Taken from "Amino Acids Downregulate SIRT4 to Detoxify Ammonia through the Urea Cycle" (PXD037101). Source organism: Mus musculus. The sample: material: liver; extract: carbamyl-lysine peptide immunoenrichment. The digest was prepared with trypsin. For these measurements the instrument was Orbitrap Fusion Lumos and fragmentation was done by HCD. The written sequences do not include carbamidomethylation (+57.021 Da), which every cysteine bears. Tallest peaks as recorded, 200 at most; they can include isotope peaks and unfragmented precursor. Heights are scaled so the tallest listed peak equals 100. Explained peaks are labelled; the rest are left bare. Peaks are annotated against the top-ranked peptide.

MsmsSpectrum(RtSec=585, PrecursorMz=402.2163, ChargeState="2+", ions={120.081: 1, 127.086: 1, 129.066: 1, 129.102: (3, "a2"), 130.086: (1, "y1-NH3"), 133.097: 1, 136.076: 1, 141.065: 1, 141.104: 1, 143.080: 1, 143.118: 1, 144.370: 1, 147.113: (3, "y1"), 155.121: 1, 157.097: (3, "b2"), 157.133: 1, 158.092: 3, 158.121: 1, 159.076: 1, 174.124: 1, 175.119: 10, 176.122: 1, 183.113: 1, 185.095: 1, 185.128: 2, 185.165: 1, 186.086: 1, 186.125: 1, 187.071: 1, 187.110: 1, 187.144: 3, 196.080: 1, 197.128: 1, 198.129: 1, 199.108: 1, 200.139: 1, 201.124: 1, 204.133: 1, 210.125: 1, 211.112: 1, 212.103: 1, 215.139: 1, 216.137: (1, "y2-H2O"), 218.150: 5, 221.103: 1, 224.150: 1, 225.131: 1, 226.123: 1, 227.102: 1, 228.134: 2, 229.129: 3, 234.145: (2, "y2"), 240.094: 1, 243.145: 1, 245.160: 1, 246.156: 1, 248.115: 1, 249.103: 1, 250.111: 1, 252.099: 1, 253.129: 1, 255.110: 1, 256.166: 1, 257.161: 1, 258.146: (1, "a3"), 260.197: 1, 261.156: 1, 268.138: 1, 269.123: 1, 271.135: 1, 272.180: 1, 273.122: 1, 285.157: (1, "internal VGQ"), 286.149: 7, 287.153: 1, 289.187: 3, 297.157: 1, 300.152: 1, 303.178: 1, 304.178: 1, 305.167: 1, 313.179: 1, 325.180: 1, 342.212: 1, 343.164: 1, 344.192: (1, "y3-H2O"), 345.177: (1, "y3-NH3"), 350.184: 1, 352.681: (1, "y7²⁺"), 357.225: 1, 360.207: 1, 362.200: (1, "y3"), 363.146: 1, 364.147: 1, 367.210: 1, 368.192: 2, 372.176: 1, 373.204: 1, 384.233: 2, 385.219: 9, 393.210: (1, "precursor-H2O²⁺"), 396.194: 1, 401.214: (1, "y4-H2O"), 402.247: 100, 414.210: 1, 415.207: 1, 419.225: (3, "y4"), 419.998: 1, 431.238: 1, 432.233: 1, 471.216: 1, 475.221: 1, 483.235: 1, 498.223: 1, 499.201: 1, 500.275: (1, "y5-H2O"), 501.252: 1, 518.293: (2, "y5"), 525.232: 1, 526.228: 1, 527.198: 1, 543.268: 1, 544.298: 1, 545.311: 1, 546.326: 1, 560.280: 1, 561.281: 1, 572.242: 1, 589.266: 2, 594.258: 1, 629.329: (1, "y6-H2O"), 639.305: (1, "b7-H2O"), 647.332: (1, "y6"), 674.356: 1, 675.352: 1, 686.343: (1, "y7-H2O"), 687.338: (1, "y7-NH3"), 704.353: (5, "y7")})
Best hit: VGEVGQSK
Estimated confidence: almost certain
Modified residues: none; Formula: C33H58N10O13; Monoisotopic mass: 802.4185 Da; Precursor mass error: -0.5 ppm; Share of listed intensity explained: 13%; Bond coverage: 7 of 7; From protein: Protein mono-ADP-ribosyltransferase PARP3 (Parp3, Q3ULW8); Position in protein: 101-108; Organism: Mus musculus; Precursor neutral mass: 802.418 Da; Order not shown by the fragments: none